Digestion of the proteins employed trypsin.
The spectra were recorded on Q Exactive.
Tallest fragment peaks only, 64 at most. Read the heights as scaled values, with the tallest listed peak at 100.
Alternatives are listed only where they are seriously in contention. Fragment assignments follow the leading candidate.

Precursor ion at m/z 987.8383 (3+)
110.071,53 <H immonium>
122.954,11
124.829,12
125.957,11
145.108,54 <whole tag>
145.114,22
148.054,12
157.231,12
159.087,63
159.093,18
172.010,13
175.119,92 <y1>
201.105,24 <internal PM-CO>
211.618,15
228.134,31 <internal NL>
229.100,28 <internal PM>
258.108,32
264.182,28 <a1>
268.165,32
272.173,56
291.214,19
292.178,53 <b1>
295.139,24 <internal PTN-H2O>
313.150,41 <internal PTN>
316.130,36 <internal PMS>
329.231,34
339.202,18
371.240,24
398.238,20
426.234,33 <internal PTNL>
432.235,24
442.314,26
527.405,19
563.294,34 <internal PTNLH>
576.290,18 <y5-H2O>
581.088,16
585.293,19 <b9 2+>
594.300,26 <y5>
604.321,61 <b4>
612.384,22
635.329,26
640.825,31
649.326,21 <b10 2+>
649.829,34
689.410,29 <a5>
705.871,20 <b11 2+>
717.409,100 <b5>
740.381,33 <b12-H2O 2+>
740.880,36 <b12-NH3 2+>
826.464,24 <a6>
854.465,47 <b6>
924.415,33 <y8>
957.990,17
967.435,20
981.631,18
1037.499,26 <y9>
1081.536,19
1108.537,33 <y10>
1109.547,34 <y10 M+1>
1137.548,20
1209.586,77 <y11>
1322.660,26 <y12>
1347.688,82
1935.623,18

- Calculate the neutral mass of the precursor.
  2960.493 Da, obtained as 3 × (m/z − 1.00728).

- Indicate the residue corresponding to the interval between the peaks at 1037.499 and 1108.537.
  The distance between the peaks is 71.038, which fits the residue mass of alanine (A), 71.037.

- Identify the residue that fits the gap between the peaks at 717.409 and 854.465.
  The gap equals 137.056 and corresponds to histidine (H), which has a residue mass of 137.059.

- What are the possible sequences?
  [iTRAQ4plex]-FPTNLHPMSQLSAAITALNSESNFAR 0.99

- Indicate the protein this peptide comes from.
  Citrate synthase, mitochondrial (Cs, Q9CZU6), residues 158 to 183.

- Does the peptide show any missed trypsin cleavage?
  None.

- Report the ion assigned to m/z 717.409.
  It is b5 at m/z 717.409: the first 5 residues (FPTNL), charge 1+.